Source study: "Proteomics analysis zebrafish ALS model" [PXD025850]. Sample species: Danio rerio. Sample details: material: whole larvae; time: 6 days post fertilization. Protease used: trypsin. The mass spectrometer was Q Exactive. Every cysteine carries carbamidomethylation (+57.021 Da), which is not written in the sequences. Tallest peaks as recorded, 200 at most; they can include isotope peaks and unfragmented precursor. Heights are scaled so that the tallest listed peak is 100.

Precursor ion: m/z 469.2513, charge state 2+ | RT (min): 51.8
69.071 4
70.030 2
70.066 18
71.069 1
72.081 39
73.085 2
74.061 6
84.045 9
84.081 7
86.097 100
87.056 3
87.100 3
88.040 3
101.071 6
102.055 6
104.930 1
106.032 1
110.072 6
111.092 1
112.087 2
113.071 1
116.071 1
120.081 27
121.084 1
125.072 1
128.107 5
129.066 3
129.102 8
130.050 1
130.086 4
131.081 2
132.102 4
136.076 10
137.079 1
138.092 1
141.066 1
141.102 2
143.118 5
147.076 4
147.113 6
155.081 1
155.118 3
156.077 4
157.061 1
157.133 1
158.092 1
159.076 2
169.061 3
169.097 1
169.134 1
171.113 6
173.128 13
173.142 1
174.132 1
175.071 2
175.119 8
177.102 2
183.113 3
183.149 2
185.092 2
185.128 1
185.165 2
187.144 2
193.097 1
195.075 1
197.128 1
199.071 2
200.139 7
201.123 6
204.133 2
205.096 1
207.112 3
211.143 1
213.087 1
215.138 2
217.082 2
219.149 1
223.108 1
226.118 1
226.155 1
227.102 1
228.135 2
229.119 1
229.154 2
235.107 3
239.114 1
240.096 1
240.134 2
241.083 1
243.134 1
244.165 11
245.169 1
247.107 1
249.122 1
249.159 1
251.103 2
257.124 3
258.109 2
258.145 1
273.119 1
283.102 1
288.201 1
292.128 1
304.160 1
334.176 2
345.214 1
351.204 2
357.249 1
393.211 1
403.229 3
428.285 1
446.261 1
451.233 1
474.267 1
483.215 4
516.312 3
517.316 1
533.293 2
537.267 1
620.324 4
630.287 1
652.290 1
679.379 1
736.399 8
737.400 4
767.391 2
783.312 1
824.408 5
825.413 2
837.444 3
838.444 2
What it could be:
1) IGFSSTTPK: confident
Modified residues: none
Calculated mass: 936.4916 Da
Precursor mass error: -3.8 ppm
Intensity explained: 48%
Source protein: Carboxypeptidase O (cpo, B8JLQ9)
Measured neutral mass: 936.488 Da
Order not shown by the fragments: none
Labelled peaks:
- 70.066: immonium P
- 71.069: immonium P M+1
- 74.061: immonium T
- 84.081: immonium K-NH3
- 86.097: immonium L/I
- 87.100: immonium L/I M+1
- 120.081: immonium F
- 121.084: immonium F M+1
- 129.102: y1-H2O
- 130.086: y1-NH3
- 143.118: a2
- 147.076: int. SS-CO
- 147.113: y1
- 157.061: int. SS-H2O
- 171.113: b2
- 175.071: int. SS
- 177.102: int. GF-CO
- 205.096: int. GF
- 207.112: int. FS-CO
- 226.155: y2-H2O
- 235.107: int. FS
- 244.165: y2
- 245.169: y2 M+1
- 258.145: y5-H2O++
- 292.128: int. GFS
- 345.214: y3
- 446.261: y4
- 533.293: y5
- 620.324: y6
- 767.391: y7
- 824.408: y8
- 825.413: y8 M+1